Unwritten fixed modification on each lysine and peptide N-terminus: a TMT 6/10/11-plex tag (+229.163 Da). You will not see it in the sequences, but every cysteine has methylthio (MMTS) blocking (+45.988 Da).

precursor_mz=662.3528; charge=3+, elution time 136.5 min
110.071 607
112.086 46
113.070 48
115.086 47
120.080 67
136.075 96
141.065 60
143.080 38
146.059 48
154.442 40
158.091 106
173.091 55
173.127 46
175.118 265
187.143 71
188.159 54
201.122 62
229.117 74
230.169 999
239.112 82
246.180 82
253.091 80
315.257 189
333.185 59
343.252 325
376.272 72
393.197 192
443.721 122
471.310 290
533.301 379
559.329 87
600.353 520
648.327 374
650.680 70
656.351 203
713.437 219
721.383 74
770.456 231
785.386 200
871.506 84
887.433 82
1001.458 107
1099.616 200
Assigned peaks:
110.071,imm. H
112.086,imm. R-NH3
158.091,y1-NH3
173.127,int SL-CO
175.118,y1
201.122,int SL
229.117,int LD
230.169,intact tag
239.112,int TH
253.091,int HD
315.257,a1
333.185,y3
343.252,b1
393.197,y7^2+
443.721,y8^2+
471.310,b2
533.301,y5
600.353,b3
648.327,y6
656.351,precursor-H2O^3+
713.437,b4
770.456,b5
785.386,y7
871.506,b6
1001.458,y9
1099.616,b8
Ranked matches:
  IQELGTLDTHDSLGTR, 99%
Matched intensity: 85%
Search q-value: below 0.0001
Residues the ladder does not order: S12-L13, G14-T15

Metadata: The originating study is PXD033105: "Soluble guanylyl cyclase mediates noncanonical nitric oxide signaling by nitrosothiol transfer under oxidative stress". The study's record names Mus musculus and Rattus norvegicus. Digest: trypsin. Acquisition was done on Q Exactive HF.